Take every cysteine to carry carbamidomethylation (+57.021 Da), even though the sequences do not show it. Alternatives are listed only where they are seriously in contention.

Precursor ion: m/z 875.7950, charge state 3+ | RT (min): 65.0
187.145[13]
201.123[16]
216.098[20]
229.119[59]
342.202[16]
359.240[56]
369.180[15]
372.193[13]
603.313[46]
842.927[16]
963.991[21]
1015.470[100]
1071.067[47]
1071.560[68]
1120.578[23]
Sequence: LGSQVTIIETADRLIPAEDEDIAR
Confidence: 0.90
Runners-up: none found
PTMs: none | Matched intensity: 92% | Source protein: Dihydrolipoyl dehydrogenase (acoL, O34324) | Organism: Bacillus subtilis | Residues the ladder does not order: L1-Q4, T6-I7, I8-E9, T10-I15, P16-D19, E20-D21, I22-R24
Ions assigned:
mz,ion
201.123,int. VT
216.098,int. SQ
229.119,int. DI
359.240,y3
369.180,b4-NH3
603.313,y5
842.927,y15^2+
963.991,y17^2+
1015.470,y9
1071.067,y19^2+
1071.560,y19^2+ 13C
1120.578,y20^2+

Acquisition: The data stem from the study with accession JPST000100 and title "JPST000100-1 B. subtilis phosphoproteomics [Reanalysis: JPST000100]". Source organism: Bacillus subtilis. Cleavage enzyme: trypsin. The peptides were measured on TripleTOF 5600.